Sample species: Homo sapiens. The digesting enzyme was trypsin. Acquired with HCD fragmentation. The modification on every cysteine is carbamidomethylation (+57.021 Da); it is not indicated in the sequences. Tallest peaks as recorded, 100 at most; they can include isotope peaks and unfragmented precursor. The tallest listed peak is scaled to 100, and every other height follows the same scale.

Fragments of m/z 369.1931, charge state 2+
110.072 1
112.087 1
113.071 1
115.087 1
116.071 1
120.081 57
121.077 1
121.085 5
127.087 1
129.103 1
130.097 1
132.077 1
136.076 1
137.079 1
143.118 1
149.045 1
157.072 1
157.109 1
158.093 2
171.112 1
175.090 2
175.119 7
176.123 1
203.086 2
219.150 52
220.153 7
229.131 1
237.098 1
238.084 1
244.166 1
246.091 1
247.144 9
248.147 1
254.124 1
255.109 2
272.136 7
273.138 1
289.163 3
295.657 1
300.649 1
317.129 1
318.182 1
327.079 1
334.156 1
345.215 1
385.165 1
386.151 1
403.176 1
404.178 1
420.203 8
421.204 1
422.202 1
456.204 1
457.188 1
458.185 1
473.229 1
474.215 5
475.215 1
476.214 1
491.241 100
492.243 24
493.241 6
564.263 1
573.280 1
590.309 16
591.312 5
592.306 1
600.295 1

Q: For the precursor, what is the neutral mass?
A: Taking the proton mass 1.00728 off the m/z and then multiplying by 2 gives 736.372 Da.

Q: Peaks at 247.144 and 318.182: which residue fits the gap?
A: The gap equals 71.038 and corresponds to alanine (A), which has a residue mass of 71.037.

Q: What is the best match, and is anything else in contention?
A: FVAMNR (confidence 99%)

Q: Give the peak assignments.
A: 112.087 (imm. R-NH3) | 120.081 (imm. F) | 121.085 (imm. F 13C) | 143.118 (int VA-CO) | 157.109 (y1-H2O) | 158.093 (y1-NH3) | 171.112 (int VA) | 175.090 (int AM-CO) | 175.119 (y1) | 176.123 (y1 13C) | 203.086 (int AM) | 219.150 (a2) | 220.153 (a2 13C) | 229.131 (b2-H2O) | 246.091 (int MN) | 247.144 (b2) | 248.147 (b2 13C) | 272.136 (y2-NH3) | 273.138 (y2-NH3 13C) | 289.163 (y2) | 295.657 (y5++) | 317.129 (int AMN) | 318.182 (b3) | 403.176 (y3-NH3) | 404.178 (y3-NH3 13C) | 420.203 (y3) | 421.204 (y3 13C) | 473.229 (y4-H2O) | 474.215 (y4-NH3) | 475.215 (y4-NH3 13C) | 476.214 (y4-NH3 13C2) | 491.241 (y4) | 492.243 (y4 13C) | 573.280 (y5-NH3) | 590.309 (y5) | 591.312 (y5 13C)

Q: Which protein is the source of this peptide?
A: Cytohesin-2 (CYTH2, Q99418), residues 213 to 218.